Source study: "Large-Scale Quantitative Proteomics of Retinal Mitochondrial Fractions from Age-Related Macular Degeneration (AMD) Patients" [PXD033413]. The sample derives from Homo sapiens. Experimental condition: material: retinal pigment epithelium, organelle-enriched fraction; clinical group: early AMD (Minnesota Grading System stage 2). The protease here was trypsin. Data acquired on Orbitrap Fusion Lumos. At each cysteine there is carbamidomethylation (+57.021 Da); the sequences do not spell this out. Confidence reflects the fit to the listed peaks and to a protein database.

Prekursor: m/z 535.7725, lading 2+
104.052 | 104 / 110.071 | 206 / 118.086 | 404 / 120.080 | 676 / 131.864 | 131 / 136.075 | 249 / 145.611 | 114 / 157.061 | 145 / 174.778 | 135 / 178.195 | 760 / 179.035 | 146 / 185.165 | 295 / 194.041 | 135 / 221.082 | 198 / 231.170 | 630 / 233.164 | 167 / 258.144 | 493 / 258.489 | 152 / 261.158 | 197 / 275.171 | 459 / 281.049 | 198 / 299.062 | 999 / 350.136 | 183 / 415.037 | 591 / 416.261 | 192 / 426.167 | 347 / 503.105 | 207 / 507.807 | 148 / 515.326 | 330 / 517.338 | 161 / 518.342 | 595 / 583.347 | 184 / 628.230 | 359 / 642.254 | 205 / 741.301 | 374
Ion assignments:
- 118.086: y1
- 231.170: y2
- 350.136: b3
- 628.230: b5
- 741.301: b6
- 426.167: internal-DFY
- 120.080: F immonium
- 136.075: Y immonium
Rank 1: SDFYDIVLV
How sure: 99%
Other candidates: none
Modified residues: none; Calculated mass: 1069.5332 Da; Precursor error: -2.5 ppm; Measured neutral mass: 1069.530 Da; Cleavage: one end was not made by the enzyme